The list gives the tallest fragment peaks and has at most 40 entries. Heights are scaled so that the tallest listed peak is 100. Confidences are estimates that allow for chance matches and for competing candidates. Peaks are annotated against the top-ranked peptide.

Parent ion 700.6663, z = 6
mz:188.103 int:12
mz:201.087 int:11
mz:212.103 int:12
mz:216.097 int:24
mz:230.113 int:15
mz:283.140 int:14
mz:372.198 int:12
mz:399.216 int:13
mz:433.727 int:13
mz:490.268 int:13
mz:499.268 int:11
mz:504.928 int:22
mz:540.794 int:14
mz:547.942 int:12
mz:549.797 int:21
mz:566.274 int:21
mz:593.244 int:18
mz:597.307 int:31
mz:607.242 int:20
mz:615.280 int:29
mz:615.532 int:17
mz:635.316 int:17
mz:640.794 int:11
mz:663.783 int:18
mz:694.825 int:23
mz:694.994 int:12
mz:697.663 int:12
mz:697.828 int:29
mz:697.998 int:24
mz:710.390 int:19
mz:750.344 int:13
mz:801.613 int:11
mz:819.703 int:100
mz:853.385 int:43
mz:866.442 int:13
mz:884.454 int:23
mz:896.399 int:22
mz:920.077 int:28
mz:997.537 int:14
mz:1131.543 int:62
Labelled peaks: y5 = 635.316, y6 = 750.344, y10 = 1131.543, y10^2+ = 566.274, y22^3+ = 819.703, y23^3+ = 853.385, y24^3+ = 896.399, y25^3+ = 920.077, b2 = 216.097, b3 = 372.198, b5 = 597.307, b6 = 710.390, b7^2+ = 399.216, b8 = 884.454, b9 = 997.537, b9^2+ = 499.268, b10^2+ = 549.797, b8-H2O = 866.442, b8-H2O^2+ = 433.727, b9-H2O^2+ = 490.268, b10-H2O^2+ = 540.794, a2 = 188.103, parent-H2O^6+ = 697.663, parent-NH3^6+ = 697.828, int(AE) = 201.087, int(PN) = 212.103, int(TQ) = 230.113, int(PNA) = 283.140, parent-NH3^6+ isotope = 697.998
Proposed peptide: NTRPQISSLTQSQAETPSGDMHQHEGHIPNAVDSC[Carbamidomethyl]LQK
ID confidence: 0.90
Other possibilities: none in contention
Mods: carbamidomethylation on C35
Chemical formula: C172H276N56O63S2
Error: -0.4 ppm
Explained intensity: 77%
Bonds covered: 15 of 37
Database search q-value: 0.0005
Measured neutral mass: 4197.954 Da
Residues whose order the peaks leave open: N1-T2, P4-Q5, Q11-Q13, P17-I28, P29-V32, S34-K38

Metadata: Proteolysis: trypsin. The technique used to fragment the peptides was HCD.